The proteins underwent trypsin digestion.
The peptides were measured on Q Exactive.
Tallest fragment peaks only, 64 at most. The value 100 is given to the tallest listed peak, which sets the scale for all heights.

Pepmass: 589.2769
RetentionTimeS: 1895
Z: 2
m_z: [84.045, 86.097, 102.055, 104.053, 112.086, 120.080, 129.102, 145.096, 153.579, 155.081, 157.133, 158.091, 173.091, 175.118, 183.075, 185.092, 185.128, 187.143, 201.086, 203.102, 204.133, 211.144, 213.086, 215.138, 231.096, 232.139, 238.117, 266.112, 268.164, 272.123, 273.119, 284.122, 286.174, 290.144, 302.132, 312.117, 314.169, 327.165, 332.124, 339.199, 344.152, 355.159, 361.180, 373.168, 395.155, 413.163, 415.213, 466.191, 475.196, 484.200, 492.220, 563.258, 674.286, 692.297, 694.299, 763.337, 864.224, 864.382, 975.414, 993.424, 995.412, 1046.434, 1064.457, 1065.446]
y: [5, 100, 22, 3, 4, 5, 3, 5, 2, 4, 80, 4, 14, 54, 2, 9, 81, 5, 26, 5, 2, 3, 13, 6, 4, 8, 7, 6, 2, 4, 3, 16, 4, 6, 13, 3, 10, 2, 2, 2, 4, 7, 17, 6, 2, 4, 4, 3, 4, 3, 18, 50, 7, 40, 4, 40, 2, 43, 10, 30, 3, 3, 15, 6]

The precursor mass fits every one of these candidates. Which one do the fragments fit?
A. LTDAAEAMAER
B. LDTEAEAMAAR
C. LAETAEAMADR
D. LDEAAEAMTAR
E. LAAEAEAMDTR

C = LAETAEAMADR. b and y ion matches: 3 for A, 2 for B, 13 for C, 2 for D and 4 for E.

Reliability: very strong
Peak assignments: imm L/I (86.097), b2+ (185.128), a2+ (157.133), y1+ (175.118), y5+ (563.258), y8+ (864.382), y6+ (692.297), y7+ (763.337), y9+ (993.424), int AE (201.086), imm E (102.055), y4+ (492.220), y3+ (361.180), int AET-H2O (284.122), y10+ (1064.457), int TA (173.091), int ET-H2O (213.086), int AET (302.132), y9-H2O+ (975.414), b3+ (314.169), y6-H2O+ (674.286), y2+ (290.144), y7-H2O++ (373.168), imm E-H2O (84.045), int ET-CO (203.102), int TA-CO (145.096), imm R-NH3 (112.086), int ET (231.096), int AEA (272.123), int TA-H2O (155.081), y1-NH3+ (158.091), y4-NH3+ (475.196), b4+ (415.213), a3+ (286.174), y3-NH3+ (344.152), y2-NH3+ (273.119), imm M (104.053), int AE-H2O (183.075), int EAM (332.124)